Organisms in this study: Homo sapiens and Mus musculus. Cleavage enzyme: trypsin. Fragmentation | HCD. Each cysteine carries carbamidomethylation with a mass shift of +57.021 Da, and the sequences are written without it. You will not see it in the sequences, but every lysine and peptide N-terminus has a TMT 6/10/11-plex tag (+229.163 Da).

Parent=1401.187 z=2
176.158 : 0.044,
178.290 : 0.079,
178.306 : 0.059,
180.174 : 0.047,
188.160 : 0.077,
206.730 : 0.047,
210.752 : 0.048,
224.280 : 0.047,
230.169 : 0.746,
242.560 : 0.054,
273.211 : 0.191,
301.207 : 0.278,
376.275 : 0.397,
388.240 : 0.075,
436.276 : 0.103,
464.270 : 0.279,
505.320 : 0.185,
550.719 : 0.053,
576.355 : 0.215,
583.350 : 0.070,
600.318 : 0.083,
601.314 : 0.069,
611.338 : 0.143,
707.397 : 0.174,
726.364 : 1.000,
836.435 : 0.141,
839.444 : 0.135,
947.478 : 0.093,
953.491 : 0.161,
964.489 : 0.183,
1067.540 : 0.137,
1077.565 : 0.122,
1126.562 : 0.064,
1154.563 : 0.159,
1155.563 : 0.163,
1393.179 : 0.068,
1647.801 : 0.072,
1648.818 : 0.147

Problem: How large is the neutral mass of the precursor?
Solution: M = (m/z − 1.00728) × 2 = 2800.359 Da.

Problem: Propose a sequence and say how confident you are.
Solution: AYFDINNSPSEEQIQEMAEK
Chance of being right: 99%
Competing matches: nothing close

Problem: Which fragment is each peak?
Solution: 376.275 y1 | 505.320 y2 | 576.355 y3 | 707.397 y4 | 836.435 y5 | 964.489 y6 | 1077.565 y7 | 1647.801 y12 | 301.207 b1 | 464.270 b2 | 611.338 b3 | 726.364 b4 | 839.444 b5 | 953.491 b6 | 1067.540 b7 | 1154.563 b8 | 947.478 y6-NH3 | 273.211 a1 | 436.276 a2 | 583.350 a3 | 230.169 tag ion | 1155.563 b8 isotope